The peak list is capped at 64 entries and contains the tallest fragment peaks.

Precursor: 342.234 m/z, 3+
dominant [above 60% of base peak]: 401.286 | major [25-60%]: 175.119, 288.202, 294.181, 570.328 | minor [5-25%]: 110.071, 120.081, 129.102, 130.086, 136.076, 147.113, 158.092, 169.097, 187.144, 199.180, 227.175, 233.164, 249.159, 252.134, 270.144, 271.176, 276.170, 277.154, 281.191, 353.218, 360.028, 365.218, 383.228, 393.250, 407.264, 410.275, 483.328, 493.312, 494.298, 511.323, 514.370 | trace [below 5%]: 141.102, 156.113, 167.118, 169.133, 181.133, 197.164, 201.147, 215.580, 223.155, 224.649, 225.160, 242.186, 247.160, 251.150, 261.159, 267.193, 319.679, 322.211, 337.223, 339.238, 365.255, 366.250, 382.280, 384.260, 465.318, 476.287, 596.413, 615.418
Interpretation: KLPATILLR
Probability: 99%
PTMs: none
Chemical formula: C48H89N13O11
Calculated mass: 1023.6805 Da
Intensity explained: 55%
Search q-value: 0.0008
Order taken from the database: K1-L2
Ion assignments:
m/z 141.102: internal-PA-28
m/z 158.092: y1-17
m/z 169.097: internal-PA
m/z 175.119: y1
m/z 199.180: internal-IL-28
m/z 201.147: y3(2+)
m/z 225.160: b2-17
m/z 227.175: internal-IL
m/z 242.186: b2
m/z 247.160: b5-18(2+)
m/z 252.134: internal-PAT-18
m/z 270.144: internal-PAT
m/z 271.176: y2-17
m/z 288.202: y2
m/z 322.211: b3-17
m/z 339.238: b3
m/z 382.280: a4
m/z 383.228: internal-LPAT
m/z 384.260: y3-17
m/z 393.250: b4-17
m/z 401.286: y3
m/z 410.275: b4
m/z 483.328: a5
m/z 493.312: b5-18
m/z 494.298: b5-17
m/z 511.323: b5
m/z 514.370: y4
m/z 615.418: y5

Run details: Recorded for this sample: organism: microbial mat metagenome (Epsilon- and Gammaproteobacteria); material: filamentous microbial biofilm; setting: shallow-water marine gas vent, about 3 m depth; extract: total protein, Laemmli buffer and urea, in-gel trypsin digest; method: label-free nanoLC-MS/MS, C18, Q Exactive HF, data-dependent acquisition. Digest: trypsin.